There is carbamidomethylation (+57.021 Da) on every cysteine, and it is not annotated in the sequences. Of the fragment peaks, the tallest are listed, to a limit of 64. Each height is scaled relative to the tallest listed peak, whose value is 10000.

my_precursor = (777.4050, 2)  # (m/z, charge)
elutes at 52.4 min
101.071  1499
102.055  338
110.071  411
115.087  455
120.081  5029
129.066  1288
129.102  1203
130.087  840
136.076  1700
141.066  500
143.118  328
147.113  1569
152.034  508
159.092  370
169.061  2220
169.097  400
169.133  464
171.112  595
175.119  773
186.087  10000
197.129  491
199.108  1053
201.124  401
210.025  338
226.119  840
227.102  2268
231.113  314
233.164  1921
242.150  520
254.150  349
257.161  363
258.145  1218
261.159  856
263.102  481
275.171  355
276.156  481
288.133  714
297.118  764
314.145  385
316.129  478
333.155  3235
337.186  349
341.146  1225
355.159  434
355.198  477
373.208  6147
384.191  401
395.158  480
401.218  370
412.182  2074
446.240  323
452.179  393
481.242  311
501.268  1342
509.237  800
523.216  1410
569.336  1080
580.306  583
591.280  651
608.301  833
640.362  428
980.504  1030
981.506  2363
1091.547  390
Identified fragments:
imm Q: 101.071
imm E: 102.055
imm F: 120.081
y1-H2O: 129.102
y1-NH3: 130.087
y1: 147.113
b2-NH3: 169.061
int(AP): 169.097
int(PV-CO): 169.133
b2: 186.087
int(PV): 197.129
int(PE-CO): 199.108
int(QP): 226.119
int(PE): 227.102
int(FL-CO): 233.164
int(LQ): 242.150
y2-H2O: 258.145
int(FL): 261.159
y2: 276.156
b3-NH3: 316.129
b3: 333.155
int(PEN): 341.146
int(QPE): 355.159
y3-H2O: 355.198
y3: 373.208
int(PENA): 412.182
b4: 446.240
int(PENAP): 509.237
int(PENAPV): 608.301
y6: 640.362
y9: 980.504
y10-NH3: 1091.547
Candidate: GQFLQPENAPVPEK - firm
PTMs: none | Formula: C70H108N18O22 | Calculated monoisotopic mass: 1552.7886 Da | Precursor error: +4.4 ppm | Explained intensity: 71% | Backbone bonds with an ion: 8 of 13 | From protein: Acetyl-CoA carboxylase, isoform A (Acc, A1Z784) | Protein's organism: Drosophila melanogaster

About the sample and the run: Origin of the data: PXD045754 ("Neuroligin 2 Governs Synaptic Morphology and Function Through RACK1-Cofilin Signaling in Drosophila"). The biological source of the sample is Drosophila melanogaster. Experimental condition: extract: affinity pull-down. Digestion: trypsin. Peptides were fragmented with HCD and the spectra were recorded on Q Exactive.